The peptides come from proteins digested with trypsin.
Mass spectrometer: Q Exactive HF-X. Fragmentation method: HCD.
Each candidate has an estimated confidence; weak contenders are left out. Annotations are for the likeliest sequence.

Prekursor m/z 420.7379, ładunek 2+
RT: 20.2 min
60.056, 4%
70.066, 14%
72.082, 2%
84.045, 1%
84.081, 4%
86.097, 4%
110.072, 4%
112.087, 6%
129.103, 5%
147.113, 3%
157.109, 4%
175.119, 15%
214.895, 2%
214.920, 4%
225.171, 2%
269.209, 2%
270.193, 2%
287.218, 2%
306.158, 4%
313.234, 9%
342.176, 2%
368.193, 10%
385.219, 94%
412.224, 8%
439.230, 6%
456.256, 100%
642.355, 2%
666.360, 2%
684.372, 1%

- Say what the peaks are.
  - 175.12: y1
- 456.26: y4
- 684.37: y6
- 270.19: b2
- 385.22: b3
- 666.36: b6
- 157.11: y1-H2O
- 342.18: y3-NH3
- 439.23: y4-NH3
- 368.19: b3-NH3
- 412.22: precursor-NH3++
- 70.07: imm. P
- 86.10: imm. L/I
- 112.09: imm. R-NH3

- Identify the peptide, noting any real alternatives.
  - RLDPPSR (probable, 95%)

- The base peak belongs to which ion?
  At m/z 456.256 the ion is y4, which denotes the last 4 residues (PPSR), charge 1+.